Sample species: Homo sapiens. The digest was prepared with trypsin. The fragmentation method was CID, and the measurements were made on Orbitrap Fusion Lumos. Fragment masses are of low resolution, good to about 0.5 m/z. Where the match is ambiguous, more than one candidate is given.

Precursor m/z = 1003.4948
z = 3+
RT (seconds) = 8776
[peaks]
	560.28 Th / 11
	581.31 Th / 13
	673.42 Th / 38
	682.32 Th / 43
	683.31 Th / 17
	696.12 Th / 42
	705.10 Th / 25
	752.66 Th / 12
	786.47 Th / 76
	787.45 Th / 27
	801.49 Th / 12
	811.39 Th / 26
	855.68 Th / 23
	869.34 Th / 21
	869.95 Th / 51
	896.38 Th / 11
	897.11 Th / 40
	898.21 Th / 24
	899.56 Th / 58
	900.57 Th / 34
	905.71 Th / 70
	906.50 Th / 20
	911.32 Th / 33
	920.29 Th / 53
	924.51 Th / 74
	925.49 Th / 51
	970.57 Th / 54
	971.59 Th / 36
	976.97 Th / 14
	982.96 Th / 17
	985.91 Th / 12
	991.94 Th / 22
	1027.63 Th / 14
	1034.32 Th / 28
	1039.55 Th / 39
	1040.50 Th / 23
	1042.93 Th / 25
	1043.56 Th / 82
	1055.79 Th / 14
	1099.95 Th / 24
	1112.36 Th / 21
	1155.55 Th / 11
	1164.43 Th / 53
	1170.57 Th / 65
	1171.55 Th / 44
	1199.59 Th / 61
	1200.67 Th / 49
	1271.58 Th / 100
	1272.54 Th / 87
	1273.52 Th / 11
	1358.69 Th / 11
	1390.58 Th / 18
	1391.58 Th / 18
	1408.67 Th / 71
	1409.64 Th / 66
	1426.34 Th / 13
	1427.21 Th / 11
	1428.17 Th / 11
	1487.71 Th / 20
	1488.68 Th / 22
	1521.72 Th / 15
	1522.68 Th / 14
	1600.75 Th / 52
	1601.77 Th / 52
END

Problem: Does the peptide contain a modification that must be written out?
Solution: Yes, it is modified: a TMT 6/10/11-plex tag on the N-terminus and carbamidomethylation on C11.

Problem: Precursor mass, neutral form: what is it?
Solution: From (m/z − 1.00728) × 3 we get 3007.463 Da.

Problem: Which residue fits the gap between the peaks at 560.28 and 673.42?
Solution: Observed difference: 113.14. Matching residue: leucine or isoleucine (L/I). Residue mass: 113.08.

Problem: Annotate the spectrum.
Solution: 581.31 [y5], 682.32 [y6], 811.39 [y7], 924.51 [y8], 1039.55 [y9], 1170.57 [y10], 1271.58 [y11], 1408.67 [y12], 705.10 [y12²⁺], 1521.72 [y13], 905.71 [y15²⁺], 1055.79 [y19²⁺], 1112.36 [y20²⁺], 560.28 [b3], 673.42 [b4], 786.47 [b5], 899.56 [b6], 970.57 [b7], 1027.63 [b8], 1199.59 [b10], 1487.71 [b12], 1600.75 [b13], 869.34 [b14²⁺], 920.29 [b15²⁺], 985.91 [b16²⁺], 1042.93 [b17²⁺], 1099.95 [b18²⁺], 1164.43 [b19²⁺], 896.38 [y15-H2O²⁺], 976.97 [b16-NH3²⁺ or b16-H2O²⁺], 1155.55 [b19-NH3²⁺ or b19-H2O²⁺], 683.31 [y6 M+1], 787.45 [b5 M+1], 900.57 [b6 M+1], 925.49 [y8 M+1], 971.59 [b7 M+1], 1040.50 [y9 M+1], 1171.55 [y10 M+1], 1200.67 [b10 M+1], 1272.54 [y11 M+1], 1409.64 [y12 M+1], 1488.68 [b12 M+1], 1522.68 [y13 M+1], 1601.77 [b13 M+1]

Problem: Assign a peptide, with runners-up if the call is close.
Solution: (tmt)-ENSLILAGGDC(cam)QLHTMDLETGTFTR (99%)

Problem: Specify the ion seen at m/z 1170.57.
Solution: The peak at m/z 1170.57 belongs to y10, i.e. the last 10 residues (MDLETGTFTR), charge 1+.

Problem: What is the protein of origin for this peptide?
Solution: THO complex subunit 6 (THOC6, Q86W42), residues 138 to 162.

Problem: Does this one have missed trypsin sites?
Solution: No missed cleavages.